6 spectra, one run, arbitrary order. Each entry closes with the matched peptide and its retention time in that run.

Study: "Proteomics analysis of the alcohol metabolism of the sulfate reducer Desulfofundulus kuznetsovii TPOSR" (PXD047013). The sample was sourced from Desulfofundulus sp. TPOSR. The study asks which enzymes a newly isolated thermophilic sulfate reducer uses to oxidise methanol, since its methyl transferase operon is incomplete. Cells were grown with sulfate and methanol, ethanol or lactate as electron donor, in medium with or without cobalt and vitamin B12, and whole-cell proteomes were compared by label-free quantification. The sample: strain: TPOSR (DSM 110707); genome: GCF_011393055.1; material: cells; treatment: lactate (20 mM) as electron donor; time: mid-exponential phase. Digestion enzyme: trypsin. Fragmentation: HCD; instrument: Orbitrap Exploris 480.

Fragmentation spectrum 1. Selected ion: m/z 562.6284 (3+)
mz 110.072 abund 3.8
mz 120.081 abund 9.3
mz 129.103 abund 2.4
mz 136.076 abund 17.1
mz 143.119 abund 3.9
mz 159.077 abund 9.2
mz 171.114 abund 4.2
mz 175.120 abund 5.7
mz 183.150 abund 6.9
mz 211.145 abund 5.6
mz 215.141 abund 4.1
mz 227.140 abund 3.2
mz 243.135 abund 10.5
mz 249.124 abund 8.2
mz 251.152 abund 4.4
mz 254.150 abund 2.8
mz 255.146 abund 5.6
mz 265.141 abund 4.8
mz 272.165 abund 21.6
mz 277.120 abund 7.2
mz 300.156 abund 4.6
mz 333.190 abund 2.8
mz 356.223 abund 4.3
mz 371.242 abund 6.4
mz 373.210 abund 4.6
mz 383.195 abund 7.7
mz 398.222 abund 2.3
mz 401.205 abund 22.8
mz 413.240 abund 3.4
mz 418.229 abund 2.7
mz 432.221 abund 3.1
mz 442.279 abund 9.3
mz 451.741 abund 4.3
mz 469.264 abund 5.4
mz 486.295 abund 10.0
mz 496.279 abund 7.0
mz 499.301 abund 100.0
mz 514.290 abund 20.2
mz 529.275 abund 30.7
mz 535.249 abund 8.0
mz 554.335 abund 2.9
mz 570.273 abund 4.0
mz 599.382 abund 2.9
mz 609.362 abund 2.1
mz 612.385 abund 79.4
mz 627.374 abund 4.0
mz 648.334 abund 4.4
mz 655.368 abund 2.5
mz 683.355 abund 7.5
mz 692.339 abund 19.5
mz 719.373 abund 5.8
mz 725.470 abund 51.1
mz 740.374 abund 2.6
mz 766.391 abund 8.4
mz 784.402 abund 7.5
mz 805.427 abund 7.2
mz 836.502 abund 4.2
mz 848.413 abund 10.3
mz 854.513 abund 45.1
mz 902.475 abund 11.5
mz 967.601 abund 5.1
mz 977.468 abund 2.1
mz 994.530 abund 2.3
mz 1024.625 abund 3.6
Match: LHFDGLTPLYPQER (confidence 99%)
Peak assignments:
m/z 110.072: imm. H
m/z 120.081: imm. F
m/z 136.076: imm. Y
m/z 175.120: y1
m/z 251.152: b2
m/z 265.141: y4++
m/z 398.222: b3
m/z 432.221: y3
m/z 451.741: y7++
m/z 529.275: y4
m/z 570.273: b5
m/z 683.355: b6
m/z 692.339: y5
m/z 766.391: b7-H2O
m/z 784.402: b7
m/z 805.427: y6
m/z 902.475: y7
m/z 994.530: b9
RT: 31.1 min

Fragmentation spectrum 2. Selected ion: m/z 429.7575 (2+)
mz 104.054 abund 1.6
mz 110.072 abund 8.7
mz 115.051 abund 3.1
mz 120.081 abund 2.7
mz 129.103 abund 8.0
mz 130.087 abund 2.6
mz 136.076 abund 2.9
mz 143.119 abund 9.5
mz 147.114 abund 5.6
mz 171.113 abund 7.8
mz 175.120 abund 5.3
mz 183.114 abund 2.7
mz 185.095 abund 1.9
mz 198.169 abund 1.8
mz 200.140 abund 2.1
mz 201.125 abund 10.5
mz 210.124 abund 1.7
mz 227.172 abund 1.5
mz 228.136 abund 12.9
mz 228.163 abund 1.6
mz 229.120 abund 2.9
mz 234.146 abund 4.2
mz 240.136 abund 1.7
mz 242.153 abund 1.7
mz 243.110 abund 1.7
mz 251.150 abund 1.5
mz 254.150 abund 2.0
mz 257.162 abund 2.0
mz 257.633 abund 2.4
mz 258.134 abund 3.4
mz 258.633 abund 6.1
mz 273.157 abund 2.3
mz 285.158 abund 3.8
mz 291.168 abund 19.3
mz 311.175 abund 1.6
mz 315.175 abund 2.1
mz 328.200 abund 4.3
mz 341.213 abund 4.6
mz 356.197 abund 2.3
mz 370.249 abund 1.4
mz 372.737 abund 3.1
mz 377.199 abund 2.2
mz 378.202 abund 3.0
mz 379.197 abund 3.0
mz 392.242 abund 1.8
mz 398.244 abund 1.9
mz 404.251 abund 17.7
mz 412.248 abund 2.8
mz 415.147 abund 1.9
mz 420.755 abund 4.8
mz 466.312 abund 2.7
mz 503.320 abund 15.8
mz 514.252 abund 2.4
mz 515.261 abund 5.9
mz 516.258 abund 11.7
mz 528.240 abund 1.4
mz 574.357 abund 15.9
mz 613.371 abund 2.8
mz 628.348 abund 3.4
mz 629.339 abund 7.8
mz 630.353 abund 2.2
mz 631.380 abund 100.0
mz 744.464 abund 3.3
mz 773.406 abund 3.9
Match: GGLGAVLGSK (confidence 99%)
Peak assignments:
m/z 115.051: b2
m/z 129.103: y1-H2O
m/z 130.087: y1-NH3
m/z 143.119: int GL-CO
m/z 147.114: y1
m/z 171.113: int GL
m/z 200.140: a3
m/z 210.124: b3-H2O
m/z 228.136: b3
m/z 234.146: y2
m/z 242.153: int LGA
m/z 257.162: a4
m/z 273.157: y3-H2O
m/z 285.158: b4
m/z 291.168: y3
m/z 328.200: a5
m/z 356.197: b5
m/z 372.737: y8++
m/z 392.242: y9-H2O++
m/z 404.251: y4
m/z 420.755: precursor-H2O++
m/z 503.320: y5
m/z 574.357: y6
m/z 613.371: y7-H2O
m/z 631.380: y7
m/z 744.464: y8
RT: 22.1 min

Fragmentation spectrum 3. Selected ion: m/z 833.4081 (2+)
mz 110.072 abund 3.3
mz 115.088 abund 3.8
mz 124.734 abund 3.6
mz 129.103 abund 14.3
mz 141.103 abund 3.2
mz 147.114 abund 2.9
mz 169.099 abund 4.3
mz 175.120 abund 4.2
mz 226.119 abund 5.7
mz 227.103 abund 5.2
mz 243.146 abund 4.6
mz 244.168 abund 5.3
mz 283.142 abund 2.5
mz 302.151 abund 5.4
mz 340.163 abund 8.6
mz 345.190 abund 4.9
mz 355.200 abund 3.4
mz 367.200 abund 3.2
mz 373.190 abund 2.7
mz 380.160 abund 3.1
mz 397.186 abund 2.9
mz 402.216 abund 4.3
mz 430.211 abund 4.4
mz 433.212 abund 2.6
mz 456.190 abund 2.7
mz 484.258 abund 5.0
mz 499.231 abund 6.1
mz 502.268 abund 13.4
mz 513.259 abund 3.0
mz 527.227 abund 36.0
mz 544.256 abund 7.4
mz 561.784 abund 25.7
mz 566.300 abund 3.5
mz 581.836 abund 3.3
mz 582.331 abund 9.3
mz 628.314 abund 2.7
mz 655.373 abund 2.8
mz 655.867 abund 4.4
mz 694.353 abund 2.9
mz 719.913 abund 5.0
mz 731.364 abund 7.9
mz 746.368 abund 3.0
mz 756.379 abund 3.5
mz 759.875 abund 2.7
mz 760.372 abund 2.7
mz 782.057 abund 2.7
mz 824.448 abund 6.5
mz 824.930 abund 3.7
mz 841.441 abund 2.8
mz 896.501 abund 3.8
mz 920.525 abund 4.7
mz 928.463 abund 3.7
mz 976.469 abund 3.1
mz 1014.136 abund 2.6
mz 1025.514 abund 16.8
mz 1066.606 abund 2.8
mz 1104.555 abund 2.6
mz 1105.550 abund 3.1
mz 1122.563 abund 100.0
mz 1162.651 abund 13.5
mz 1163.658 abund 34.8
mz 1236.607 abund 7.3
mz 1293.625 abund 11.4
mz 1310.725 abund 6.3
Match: FGPAGNPPSFQAQGYK (confidence 99%)
Peak assignments:
m/z 129.103: y1-H2O
m/z 141.103: int PA-CO
m/z 147.114: y1
m/z 169.099: int PA
m/z 226.119: int GPA
m/z 283.142: int GPAG
m/z 302.151: b3
m/z 340.163: int PAGN
m/z 367.200: y3
m/z 373.190: b4
m/z 402.216: a5
m/z 430.211: b5
m/z 513.259: y9++
m/z 527.227: b6-NH3
m/z 544.256: b6
m/z 561.784: y10++
m/z 566.300: y5
m/z 628.314: int PPSFQA
m/z 694.353: y6
m/z 731.364: y14++
m/z 759.875: y15++
m/z 760.372: y15++ 13C
m/z 928.463: y8
m/z 1025.514: y9
m/z 1104.555: y10-H2O
m/z 1105.550: y10-H2O 13C
m/z 1122.563: y10
m/z 1236.607: y11
m/z 1293.625: y12
RT: 25.5 min

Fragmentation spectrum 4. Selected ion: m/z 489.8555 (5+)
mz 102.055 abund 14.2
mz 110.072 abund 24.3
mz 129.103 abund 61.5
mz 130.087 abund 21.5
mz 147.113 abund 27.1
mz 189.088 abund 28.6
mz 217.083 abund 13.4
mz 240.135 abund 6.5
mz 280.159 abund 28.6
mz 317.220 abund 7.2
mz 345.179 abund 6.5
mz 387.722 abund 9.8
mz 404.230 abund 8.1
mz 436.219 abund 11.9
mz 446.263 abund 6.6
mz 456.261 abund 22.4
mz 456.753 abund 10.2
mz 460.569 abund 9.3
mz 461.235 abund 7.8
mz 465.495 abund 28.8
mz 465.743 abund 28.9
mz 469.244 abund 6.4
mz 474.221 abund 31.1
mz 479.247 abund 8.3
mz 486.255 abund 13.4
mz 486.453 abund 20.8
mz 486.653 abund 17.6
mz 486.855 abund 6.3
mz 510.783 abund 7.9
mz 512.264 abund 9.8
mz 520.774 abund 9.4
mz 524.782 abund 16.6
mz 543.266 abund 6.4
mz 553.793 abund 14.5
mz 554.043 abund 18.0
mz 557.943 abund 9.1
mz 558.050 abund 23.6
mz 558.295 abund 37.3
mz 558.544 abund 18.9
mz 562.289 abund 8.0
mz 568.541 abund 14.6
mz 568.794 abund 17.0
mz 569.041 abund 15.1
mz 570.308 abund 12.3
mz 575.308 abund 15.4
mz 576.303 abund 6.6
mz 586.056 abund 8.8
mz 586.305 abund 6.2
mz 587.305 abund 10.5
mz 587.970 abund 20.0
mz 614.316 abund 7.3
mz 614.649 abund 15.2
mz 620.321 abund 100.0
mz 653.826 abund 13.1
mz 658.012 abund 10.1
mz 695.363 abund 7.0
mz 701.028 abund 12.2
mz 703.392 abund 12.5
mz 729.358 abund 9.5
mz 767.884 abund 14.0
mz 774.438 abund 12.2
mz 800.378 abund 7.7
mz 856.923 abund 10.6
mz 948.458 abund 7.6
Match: SEKELPARHEEVEHAKEEGIK (confidence 99%)
Peak assignments:
m/z 102.055: imm. E
m/z 110.072: imm. H
m/z 129.103: y1-H2O
m/z 130.087: y1-NH3
m/z 147.113: y1
m/z 189.088: a2
m/z 217.083: b2
m/z 317.220: y3
m/z 345.179: b3
m/z 387.722: y7++
m/z 436.219: b11+++
m/z 446.263: y4
m/z 469.244: b12+++
m/z 474.221: b4
m/z 486.255: precursor-H2O^5
m/z 486.453: precursor-NH3^5
m/z 486.653: precursor-NH3^5 13C
m/z 486.855: precursor-NH3^5 13C2
m/z 520.774: y9++
m/z 524.782: b9++
m/z 557.943: b14+++
m/z 570.308: y10++
m/z 575.308: y5
m/z 587.305: b5
m/z 587.970: y15+++
m/z 620.321: y16+++
m/z 653.826: b11++
m/z 658.012: y17+++
m/z 701.028: y18+++
m/z 729.358: b19+++
m/z 767.884: b13++
m/z 774.438: y7
RT: 10.4 min

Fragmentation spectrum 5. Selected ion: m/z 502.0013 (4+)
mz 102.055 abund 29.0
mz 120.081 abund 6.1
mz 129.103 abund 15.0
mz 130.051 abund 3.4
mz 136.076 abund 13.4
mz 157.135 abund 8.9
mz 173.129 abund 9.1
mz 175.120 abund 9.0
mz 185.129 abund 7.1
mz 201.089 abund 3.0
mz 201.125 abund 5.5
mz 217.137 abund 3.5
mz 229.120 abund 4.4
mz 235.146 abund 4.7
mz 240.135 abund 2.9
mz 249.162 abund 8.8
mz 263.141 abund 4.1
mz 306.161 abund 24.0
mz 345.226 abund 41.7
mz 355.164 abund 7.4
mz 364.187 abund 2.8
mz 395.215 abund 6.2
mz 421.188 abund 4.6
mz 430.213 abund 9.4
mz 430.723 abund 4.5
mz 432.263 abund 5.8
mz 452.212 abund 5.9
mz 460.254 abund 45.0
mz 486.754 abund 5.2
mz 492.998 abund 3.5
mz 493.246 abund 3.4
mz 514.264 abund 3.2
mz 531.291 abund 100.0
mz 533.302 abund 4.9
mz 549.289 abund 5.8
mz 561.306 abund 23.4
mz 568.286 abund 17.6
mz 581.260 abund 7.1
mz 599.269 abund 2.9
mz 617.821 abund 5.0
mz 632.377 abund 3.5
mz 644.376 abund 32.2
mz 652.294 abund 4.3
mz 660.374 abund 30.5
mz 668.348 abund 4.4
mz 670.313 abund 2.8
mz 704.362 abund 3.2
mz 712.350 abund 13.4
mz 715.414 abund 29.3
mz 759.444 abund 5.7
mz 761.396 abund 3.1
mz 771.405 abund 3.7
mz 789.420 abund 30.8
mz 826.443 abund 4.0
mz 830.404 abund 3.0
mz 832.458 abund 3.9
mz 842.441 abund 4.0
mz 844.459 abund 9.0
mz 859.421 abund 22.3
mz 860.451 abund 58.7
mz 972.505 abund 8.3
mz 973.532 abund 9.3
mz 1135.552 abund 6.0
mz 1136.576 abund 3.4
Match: EKDPEATVYIFYKDMR (confidence 99%)
Peak assignments:
m/z 102.055: a1
m/z 120.081: imm. F
m/z 136.076: imm. Y
m/z 175.120: y1
m/z 240.135: b2-H2O
m/z 306.161: y2
m/z 355.164: b3-H2O
m/z 364.187: int TVY
m/z 421.188: y3
m/z 430.213: y6++
m/z 452.212: b4-H2O
m/z 486.754: y7++
m/z 549.289: y4
m/z 568.286: y8++
m/z 581.260: b5-H2O
m/z 599.269: b5
m/z 617.821: y9++
m/z 652.294: b6-H2O
m/z 668.348: y10++
m/z 670.313: b6
m/z 712.350: y5
m/z 859.421: y6
m/z 972.505: y7
m/z 1135.552: y8
Probably co-isolated: KFGVEVEALADGLR (3+), giving y3 345.226, b4 432.263, y4 460.254, y5 531.291, b5 561.306, y6 644.376, b6 660.374, y7 715.414, b7 789.420, y8 844.459, b8 860.451
RT: 32.3 min

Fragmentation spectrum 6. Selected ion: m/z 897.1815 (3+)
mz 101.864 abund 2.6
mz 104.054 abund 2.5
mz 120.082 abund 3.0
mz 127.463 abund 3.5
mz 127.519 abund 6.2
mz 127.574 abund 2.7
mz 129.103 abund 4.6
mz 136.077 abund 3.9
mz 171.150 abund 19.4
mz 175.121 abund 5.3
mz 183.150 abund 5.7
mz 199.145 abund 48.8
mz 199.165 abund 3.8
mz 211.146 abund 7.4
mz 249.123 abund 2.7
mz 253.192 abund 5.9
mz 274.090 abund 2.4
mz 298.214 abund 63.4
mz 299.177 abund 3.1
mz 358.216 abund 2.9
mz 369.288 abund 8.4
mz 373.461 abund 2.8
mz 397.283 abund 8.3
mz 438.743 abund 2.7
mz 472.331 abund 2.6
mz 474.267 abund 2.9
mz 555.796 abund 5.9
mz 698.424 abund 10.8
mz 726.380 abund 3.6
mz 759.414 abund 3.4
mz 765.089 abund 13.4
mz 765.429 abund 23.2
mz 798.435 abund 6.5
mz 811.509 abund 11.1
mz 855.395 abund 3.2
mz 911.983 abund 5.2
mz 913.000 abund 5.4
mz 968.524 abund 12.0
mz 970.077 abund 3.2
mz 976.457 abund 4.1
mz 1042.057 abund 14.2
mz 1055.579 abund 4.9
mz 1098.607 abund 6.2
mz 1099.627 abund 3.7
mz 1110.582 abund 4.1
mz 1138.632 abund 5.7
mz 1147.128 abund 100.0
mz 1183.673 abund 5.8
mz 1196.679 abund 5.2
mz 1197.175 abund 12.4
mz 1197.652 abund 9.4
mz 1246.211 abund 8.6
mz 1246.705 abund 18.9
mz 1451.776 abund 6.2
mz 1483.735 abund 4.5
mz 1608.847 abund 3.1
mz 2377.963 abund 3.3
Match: VVVVPLFLSQGVHMKEDIPEILAR (confidence 99%)
Peak assignments:
m/z 104.054: imm. M
m/z 120.082: imm. F
m/z 171.150: a2
m/z 175.121: y1
m/z 183.150: int PL-CO
m/z 199.145: b2
m/z 211.146: int PL
m/z 298.214: b3
m/z 358.216: int PLF
m/z 369.288: a4
m/z 397.283: b4
m/z 472.331: y4
m/z 698.424: y6
m/z 811.509: y7
m/z 911.983: y16++
m/z 968.524: y17++
m/z 1042.057: y18++
m/z 1055.579: y9
m/z 1098.607: y19++
m/z 1147.128: y20++
m/z 1183.673: y10
m/z 1451.776: y12
RT: 43.8 min